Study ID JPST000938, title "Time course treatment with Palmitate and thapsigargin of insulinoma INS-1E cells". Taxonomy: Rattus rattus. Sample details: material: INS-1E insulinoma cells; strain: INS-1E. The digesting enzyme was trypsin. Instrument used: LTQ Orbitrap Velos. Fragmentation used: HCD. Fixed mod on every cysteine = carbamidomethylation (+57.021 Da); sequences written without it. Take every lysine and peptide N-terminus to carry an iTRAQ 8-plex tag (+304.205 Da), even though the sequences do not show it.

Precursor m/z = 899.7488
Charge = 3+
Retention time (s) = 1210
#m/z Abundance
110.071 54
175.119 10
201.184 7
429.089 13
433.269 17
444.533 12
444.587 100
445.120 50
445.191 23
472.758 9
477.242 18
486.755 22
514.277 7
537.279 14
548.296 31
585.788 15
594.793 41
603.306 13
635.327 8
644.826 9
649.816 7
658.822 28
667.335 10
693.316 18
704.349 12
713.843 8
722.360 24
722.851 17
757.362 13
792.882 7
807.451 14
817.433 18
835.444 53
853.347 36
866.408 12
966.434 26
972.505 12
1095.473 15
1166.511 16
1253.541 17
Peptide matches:
1. QDSSLHTDQQSAEICSESSQR, probability 99%
Calculated monoisotopic mass: 2696.2251 Da | Error: -0.2 ppm | Bonds covered: 17 of 20 | Protein: A-kinase anchoring protein 9 (Akap9, A0A0G2K548) | Position in protein: 45-65 | Observed mass: 2696.225 Da | Residues whose order the peaks leave open: S16-E17, S18-Q20
What each peak is: 110.071: H immonium | 175.119: y1 | 433.269: b1 | 477.242: y4 | 486.755: b6^2 | 537.279: b7^2 | 548.296: b2 | 585.788: b8-H2O^2 | 594.793: b8^2 | 635.327: b3 | 649.816: b9-H2O^2 | 658.822: b9^2 | 693.316: y6 | 704.349: b4-H2O | 713.843: b10-H2O^2 | 722.360: b4 | 722.851: b10^2 | 757.362: b11-H2O^2 | 792.882: b12-H2O^2 | 807.451: a5 | 817.433: b5-H2O | 835.444: b5 | 853.347: y7 | 866.408: b13^2 | 966.434: y8 | 972.505: b6 | 1095.473: y9 | 1166.511: y10 | 1253.541: y11